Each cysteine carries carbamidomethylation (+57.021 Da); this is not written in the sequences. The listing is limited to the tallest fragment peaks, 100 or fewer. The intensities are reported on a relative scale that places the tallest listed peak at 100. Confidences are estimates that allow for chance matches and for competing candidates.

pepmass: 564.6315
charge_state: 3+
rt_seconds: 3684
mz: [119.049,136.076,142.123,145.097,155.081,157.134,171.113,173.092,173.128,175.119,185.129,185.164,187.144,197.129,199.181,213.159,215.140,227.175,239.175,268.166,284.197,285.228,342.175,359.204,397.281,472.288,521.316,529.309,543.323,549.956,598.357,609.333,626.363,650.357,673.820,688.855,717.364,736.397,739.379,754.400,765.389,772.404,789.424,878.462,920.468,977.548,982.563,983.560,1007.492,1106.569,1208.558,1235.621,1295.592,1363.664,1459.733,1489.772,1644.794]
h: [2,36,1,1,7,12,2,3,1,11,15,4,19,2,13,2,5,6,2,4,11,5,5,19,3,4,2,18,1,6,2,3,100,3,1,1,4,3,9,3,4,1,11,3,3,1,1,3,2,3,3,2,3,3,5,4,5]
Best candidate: AIVLSGGSSMYPGLPSR
Certainty: 99%
PTMs: none; Precursor mass error: +0.8 ppm; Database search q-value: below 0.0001; From protein: Actin-related protein 2 (SMACR_06923, A0A8S8ZVW7); Location: 303-319; Taxon: Sordaria macrospora; Neutral mass: 1690.873 Da; Residues the ladder does not order: A1-I2, S5-G7, P15-S16
Assignments:
136.08	imm Y
155.08	int(PG)
157.13	a2
171.11	int(GL)
175.12	y1
185.13	b2
185.16	int(IV-CO)
213.16	int(IV)
268.17	int(PGL)
284.20	b3
342.18	y3-NH3
359.20	y3
397.28	b4
472.29	y4
529.31	y5
598.36	b7
609.33	y6-NH3
626.36	y6
772.40	y7-NH3
789.42	y7
920.47	y8
1007.49	y9

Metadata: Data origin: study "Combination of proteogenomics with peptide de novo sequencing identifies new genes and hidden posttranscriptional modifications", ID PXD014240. The sample originates from Sordaria macrospora. Sample details: strain: R19027 (wild type); genotype: wild type; genome: PRJNA391581; material: mycelium; time: 7 days; medium: BMM liquid medium; method: trypsin digestion, pH 8. The sample was digested using trypsin.